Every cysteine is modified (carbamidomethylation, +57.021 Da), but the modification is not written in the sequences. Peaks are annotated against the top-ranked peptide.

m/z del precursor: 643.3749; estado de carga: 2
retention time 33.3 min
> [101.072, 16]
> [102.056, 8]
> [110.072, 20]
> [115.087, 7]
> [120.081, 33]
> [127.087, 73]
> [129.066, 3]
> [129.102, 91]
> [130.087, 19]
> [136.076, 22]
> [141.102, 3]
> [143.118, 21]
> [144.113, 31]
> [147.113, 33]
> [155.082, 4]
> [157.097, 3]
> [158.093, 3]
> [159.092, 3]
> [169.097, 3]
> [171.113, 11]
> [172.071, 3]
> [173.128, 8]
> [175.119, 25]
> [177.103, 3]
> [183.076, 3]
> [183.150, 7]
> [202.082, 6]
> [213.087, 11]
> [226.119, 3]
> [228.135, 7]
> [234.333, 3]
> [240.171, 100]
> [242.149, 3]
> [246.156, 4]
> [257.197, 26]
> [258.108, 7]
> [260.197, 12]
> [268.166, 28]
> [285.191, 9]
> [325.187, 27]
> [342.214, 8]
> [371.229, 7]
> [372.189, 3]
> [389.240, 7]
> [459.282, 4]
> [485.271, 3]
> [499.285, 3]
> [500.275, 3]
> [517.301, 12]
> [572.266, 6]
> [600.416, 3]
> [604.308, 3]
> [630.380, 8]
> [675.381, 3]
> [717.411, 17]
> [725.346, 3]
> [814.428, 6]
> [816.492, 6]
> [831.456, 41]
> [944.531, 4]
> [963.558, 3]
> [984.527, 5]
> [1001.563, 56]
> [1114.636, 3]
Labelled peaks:
* 147.113 = y1 +K
* 260.197 = y2 +L
* 389.240 = y3 +E
* 517.301 = y4 +Q
* 630.380 = y5 +L
* 717.411 = y6 +S
* 831.456 = y7 +N
* 944.531 = y8 +I
* 1001.563 = y9 +G
* 1114.636 = y10 +L
* 285.191 = b2 +(carb)-KL
* 342.214 = b3 +G
* 129.102 = y1-H2O
* 130.087 = y1-NH3
* 371.229 = y3-H2O
* 499.285 = y4-H2O
* 500.275 = y4-NH3
* 814.428 = y7-NH3
* 984.527 = y9-NH3
* 268.166 = b2-NH3
* 325.187 = b3-NH3
* 144.113 = a1
* 257.197 = a2
* 372.189 = GINS internal
* 101.072 = imm Q
* 102.056 = imm E
Proposed peptide: (carb)-KLGINSLQELK, probability 0.98
Formula: C56H100N16O18; Mass error: -3.8 ppm; Matched intensity: 52%; From protein: Tumor protein D52 (TPD52, P55327); Protein positions: 110-120; Organism: Homo sapiens

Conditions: The origin of the sample is Homo sapiens. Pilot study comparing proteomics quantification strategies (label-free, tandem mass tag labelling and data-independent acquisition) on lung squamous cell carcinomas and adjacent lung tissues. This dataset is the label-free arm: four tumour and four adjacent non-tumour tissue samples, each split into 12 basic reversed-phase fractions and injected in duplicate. Recorded for this sample: material: lung tissue; clinical group: lung squamous cell carcinoma tumor; method: label-free LC-MS/MS, Q Exactive, basic reversed-phase fractionation; fraction: bRPLC fraction 08. Digestion protease: trypsin. Dissociation method: HCD.